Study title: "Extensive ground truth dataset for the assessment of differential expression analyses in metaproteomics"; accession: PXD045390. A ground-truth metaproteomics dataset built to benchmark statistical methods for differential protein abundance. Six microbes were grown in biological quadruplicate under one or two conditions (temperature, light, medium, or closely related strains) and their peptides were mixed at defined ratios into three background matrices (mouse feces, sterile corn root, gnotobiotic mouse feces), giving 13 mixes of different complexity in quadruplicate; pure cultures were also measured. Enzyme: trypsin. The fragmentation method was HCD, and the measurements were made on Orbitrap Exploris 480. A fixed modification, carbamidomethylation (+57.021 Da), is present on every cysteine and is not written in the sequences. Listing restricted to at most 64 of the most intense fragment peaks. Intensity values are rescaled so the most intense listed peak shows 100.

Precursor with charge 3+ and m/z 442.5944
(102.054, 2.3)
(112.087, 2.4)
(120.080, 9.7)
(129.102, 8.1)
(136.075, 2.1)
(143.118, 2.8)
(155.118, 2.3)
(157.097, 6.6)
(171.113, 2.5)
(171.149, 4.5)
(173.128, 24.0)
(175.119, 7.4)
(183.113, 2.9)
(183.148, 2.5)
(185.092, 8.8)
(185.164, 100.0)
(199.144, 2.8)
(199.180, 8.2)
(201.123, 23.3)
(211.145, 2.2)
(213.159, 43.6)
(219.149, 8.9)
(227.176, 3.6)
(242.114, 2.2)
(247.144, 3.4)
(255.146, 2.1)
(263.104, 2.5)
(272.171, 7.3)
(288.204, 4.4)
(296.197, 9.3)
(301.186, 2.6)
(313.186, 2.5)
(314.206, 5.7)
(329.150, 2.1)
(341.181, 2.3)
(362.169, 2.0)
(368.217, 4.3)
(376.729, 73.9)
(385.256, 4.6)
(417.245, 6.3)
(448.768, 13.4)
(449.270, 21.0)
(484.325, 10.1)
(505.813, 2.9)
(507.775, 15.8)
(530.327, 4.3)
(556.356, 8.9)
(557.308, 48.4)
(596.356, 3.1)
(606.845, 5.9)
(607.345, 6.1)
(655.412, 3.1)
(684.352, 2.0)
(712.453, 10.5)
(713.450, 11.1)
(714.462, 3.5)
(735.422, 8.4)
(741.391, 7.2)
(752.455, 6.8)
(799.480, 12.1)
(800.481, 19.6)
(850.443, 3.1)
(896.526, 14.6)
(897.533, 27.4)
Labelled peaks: 175.119 -> y_1 +R; 272.171 -> y_2 +P; 752.455 -> y_6; 376.729 -> y_6²⁺; 507.775 -> y_8²⁺ +FD; 557.308 -> y_9²⁺ +V; 606.845 -> y_10²⁺ +V; 213.159 -> b_2 +LV; 255.146 -> y_2-NH3; 735.422 -> y_6-NH3; 368.217 -> y_6-NH3²⁺; 850.443 -> y_7-NH3; 185.164 -> a_2; 171.149 -> int VV-CO; 199.144 -> int VV; 219.149 -> int VF-CO; 247.144 -> int VF; 263.104 -> int FD; 362.169 -> int VFD; 112.087 -> R-NH3 immonium; 120.080 -> F immonium; 607.345 -> y_10²⁺ 13C
Best candidate: LVVFDPNIRPR
Probability: 99%
Modifications: none; Calculated monoisotopic mass: 1324.7616 Da; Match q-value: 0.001; Measured neutral mass: 1324.761 Da
Apparently also in the isolation window: LSLLPSGVVRPGK (3+, m/z 441.61): 201.123 -> b_2; 301.186 -> y_3; 314.206 -> b_3; 556.356 -> y_5; 799.480 -> y_8; 896.526 -> y_9